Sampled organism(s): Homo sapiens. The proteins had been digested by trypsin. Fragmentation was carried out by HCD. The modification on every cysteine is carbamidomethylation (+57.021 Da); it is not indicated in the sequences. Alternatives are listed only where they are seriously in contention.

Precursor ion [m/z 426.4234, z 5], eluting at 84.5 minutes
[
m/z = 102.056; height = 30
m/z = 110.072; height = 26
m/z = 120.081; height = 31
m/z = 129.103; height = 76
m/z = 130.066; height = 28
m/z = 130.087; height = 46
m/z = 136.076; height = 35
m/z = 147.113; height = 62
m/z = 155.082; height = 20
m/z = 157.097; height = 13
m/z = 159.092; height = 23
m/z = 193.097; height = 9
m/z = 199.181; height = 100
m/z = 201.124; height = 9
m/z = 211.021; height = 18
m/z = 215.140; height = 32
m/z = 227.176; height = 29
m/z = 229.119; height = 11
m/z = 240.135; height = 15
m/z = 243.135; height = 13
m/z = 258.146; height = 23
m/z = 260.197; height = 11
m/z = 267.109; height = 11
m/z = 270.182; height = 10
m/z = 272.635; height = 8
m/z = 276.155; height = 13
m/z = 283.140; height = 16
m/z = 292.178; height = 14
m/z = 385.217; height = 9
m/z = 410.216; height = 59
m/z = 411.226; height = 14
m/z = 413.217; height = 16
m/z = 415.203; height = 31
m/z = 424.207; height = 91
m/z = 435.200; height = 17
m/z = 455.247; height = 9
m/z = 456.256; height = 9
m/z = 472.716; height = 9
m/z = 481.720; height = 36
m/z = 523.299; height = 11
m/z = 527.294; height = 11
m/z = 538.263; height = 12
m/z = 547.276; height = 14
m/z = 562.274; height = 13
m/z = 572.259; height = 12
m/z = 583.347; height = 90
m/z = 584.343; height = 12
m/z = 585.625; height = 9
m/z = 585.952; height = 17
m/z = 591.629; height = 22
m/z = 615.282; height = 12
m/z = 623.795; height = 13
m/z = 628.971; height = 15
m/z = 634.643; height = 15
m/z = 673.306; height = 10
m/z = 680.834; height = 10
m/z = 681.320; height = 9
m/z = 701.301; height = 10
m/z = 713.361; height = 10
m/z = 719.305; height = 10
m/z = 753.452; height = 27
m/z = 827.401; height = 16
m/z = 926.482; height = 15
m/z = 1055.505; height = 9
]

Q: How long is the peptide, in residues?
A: The peptide has 18 residues.

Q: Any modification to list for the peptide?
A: No, none.

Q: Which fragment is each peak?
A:
- 147.113: y(1)
- 276.155: y(2)
- 413.217: y(3)
- 424.207: y(6)^2
- 283.140: y(6)^3
- 481.720: y(7)^2
- 538.263: y(8)^2
- 623.795: y(10)^2
- 591.629: y(15)^3
- 634.643: y(16)^3
- 227.176: b(2)
- 527.294: b(10)^2
- 129.103: y(1)-H2O
- 130.087: y(1)-NH3
- 258.146: y(2)-H2O
- 130.066: y(2)-NH3^2
- 415.203: y(6)-H2O^2
- 472.716: y(7)-H2O^2
- 615.282: y(10)-NH3^2
- 199.181: a(2)
- 201.124: internal-ID-CO
- 215.140: internal-LE-CO
- 229.119: internal-ID
- 243.135: internal-LE
- 267.109: internal-HE
- 385.217: internal-RID
- 435.200: internal-DYR
- 456.256: internal-ARID
- 572.259: internal-YRDH
- 102.056: immonium E
- 110.072: immonium H
- 136.076: immonium Y

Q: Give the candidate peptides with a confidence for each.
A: LLEAARIDGNLDYRDHEK
Assignment confidence: almost certain

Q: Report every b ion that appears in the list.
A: b2 and b10.